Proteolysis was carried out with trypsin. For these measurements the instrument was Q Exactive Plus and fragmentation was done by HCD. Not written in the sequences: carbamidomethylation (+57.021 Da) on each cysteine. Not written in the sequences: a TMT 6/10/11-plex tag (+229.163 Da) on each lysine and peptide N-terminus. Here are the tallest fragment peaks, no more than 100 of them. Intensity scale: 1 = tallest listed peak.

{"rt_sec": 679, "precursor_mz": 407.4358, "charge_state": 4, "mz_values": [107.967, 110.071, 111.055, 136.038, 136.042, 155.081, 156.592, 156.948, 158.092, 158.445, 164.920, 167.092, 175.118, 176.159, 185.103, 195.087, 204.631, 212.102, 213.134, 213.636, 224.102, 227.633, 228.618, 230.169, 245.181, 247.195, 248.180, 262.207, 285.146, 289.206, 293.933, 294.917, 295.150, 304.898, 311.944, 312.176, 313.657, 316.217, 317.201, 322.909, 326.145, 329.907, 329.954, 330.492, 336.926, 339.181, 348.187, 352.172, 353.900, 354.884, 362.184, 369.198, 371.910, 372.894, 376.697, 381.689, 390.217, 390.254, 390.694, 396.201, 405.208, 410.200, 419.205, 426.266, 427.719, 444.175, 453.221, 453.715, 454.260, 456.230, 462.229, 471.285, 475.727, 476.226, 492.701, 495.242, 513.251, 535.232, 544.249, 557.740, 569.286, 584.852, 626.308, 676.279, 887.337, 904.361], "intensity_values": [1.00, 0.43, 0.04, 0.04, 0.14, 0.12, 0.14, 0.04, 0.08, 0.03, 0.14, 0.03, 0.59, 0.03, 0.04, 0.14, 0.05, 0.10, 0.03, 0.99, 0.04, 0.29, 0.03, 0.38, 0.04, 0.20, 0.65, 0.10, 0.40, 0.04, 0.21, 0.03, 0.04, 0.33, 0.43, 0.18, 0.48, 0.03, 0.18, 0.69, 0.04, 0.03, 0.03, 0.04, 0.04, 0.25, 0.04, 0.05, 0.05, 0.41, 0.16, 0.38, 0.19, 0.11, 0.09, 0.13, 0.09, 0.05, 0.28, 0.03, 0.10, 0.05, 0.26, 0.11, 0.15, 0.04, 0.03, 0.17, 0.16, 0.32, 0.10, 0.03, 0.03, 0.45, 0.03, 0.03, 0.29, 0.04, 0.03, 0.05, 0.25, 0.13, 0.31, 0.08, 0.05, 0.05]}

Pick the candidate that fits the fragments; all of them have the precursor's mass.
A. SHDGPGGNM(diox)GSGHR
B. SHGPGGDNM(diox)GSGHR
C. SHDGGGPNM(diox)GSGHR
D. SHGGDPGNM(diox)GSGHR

A
Matched b and y fragment ions: 22 for A, 15 for B, 19 for C and 16 for D.

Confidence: very likely
Explained peaks: y1 at 175.118; b4²⁺ at 313.657; b8²⁺ at 476.226; Imm-H at 110.071; b3²⁺ at 285.146; tag ion at 230.169; y3 at 369.198; y4 at 456.230; b4 at 626.308; y5 at 513.251; b2²⁺ at 227.633; b6²⁺ at 390.694; b7²⁺ at 419.205; b3 at 569.286; b1 at 317.201; y2 at 312.176; b2 at 454.260; b5²⁺ at 362.184; internal-GH at 195.087; y2²⁺ at 156.592; b6-H2O²⁺ at 381.689; internal-GP at 155.081; a2 at 426.266; internal-GPG at 212.102; y1-NH3 at 158.092; y6 at 676.279; y9 at 904.361; b7-H2O²⁺ at 410.200; b9²⁺ at 557.740; y3-NH3 at 352.172; y9-NH3 at 887.337; a1 at 289.206; y9-NH3²⁺ at 444.175; internal-PGGN at 326.145; y3²⁺ at 185.103; y2-NH3 at 295.150; y5-H2O at 495.242; y4²⁺ at 228.618; y10-NH3²⁺ at 492.701; internal-GH-CO at 167.092